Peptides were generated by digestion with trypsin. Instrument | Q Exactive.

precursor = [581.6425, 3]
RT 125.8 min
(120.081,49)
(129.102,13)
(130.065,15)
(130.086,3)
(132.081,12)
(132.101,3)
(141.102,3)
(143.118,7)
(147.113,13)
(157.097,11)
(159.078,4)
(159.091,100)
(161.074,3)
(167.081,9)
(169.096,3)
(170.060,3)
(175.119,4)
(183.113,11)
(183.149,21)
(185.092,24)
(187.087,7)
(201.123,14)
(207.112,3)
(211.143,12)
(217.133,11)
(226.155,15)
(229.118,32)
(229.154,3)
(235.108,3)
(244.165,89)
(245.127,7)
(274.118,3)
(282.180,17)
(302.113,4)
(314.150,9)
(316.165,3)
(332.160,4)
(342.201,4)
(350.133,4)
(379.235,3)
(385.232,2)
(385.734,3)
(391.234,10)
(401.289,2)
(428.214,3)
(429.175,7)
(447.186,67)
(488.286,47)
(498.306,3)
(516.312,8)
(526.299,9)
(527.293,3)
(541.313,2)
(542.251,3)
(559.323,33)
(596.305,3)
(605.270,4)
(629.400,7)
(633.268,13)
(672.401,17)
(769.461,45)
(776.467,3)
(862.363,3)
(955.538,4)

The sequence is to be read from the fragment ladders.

The 3+ precursor at m/z 581.6425 corresponds to a neutral mass of 1741.906 Da.

y series, C-terminal end first, starting from the mass of water plus a proton (19.018):
y1 147.113: +128.095 = K
y2 244.165: +97.052 = P
y3 391.234: +147.069 = F
y4 488.286: +97.052 = P
y5 559.323: +71.037 = A
y6 672.401: +113.078 = L/I
y7 769.461: +97.060 = P
y8 955.538: +186.077 = W
How far from the last y ion to MH+? 787.37 = an unassigned stretch

b series, read from the N-terminus, beginning at a proton (1.007):
b2 229.118: +228.111 = a gap consistent with D + L/I, or E + V, or M + P
b3 342.201: +113.083 = L/I

b 342.201 plus y 955.538 differs from the neutral mass plus two protons by 446.18 = an unassigned stretch

These steps get as far as [228.111]L[446.18]WPLAPFPK, leaving the gaps open. L = Leu or Ile.

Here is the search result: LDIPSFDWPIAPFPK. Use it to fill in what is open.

228.111 = LD (calculated 228.111)
446.18 = PSFD (calculated 446.180)
Its calculated mass is 1741.908 Da, and the precursor gives 1741.906.

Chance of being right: 0.99
Peak assignments: {"147.113": "y1", "244.165": "y2", "391.234": "y3", "488.286": "y4", "559.323": "y5", "672.401": "y6", "769.461": "y7", "385.232": "y7++", "955.538": "y8", "229.118": "b2", "342.201": "b3", "129.102": "y1-H2O", "130.086": "y1-NH3", "226.155": "y2-H2O", "201.123": "a2", "141.102": "AP-CO internal", "157.097": "PS-CO internal", "167.081": "PS-H2O internal", "169.096": "AP internal", "183.149": "IP-CO internal", "185.092": "PS internal", "207.112": "SF-CO internal", "211.143": "IP internal", "217.133": "PF-CO internal", "235.108": "SF internal", "245.127": "PF internal", "274.118": "DW-CO internal", "282.180": "PIA internal", "302.113": "DW internal", "314.150": "PSF-H2O internal", "316.165": "APF internal", "332.160": "PSF internal", "350.133": "SFD internal", "379.235": "PIAP internal", "447.186": "PSFD internal", "526.299": "PIAPF internal", "633.268": "PSFDW internal", "120.081": "immonium F", "159.091": "immonium W"}